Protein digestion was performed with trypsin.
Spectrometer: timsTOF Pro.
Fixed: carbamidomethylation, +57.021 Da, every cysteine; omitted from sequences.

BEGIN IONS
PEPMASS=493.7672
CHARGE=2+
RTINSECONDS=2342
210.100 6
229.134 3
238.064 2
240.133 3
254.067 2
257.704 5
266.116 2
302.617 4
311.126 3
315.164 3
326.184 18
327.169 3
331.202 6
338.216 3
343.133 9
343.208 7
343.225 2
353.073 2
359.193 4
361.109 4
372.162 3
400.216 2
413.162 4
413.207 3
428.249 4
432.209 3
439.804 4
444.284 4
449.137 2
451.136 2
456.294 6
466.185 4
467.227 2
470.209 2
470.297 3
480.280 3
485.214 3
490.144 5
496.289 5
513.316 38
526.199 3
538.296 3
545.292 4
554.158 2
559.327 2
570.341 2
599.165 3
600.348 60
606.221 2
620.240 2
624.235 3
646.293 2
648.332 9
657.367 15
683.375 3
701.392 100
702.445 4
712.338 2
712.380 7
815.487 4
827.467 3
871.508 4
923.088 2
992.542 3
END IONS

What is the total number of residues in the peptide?
10 residues long.

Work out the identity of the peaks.
343.208 y3, 456.294 y4, 513.316 y5, 600.348 y6, 701.392 y7, 871.508 y9, 229.134 y2-17, 326.184 y3-17, 496.289 y5-17, 683.375 y7-18, 359.193 internal-GITS

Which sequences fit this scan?
DGITSGLPAR
Confidence in the match: highly likely, 85%
Also possible: EGVTSGLPAR (less likely, 15%)
The evidence is split between these peptides.

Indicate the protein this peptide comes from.
Apple domain-containing protein (A0A8C9Y226, Sander lucioperca), residues 222 to 231 (not unique: other genes encoding it, 1).

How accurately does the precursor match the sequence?
+0.6 ppm, based on a calculated m/z of 493.7669.

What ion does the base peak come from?
You are looking at y7 at m/z 701.392, which corresponds to the last 7 residues (TSGLPAR), charge 1+.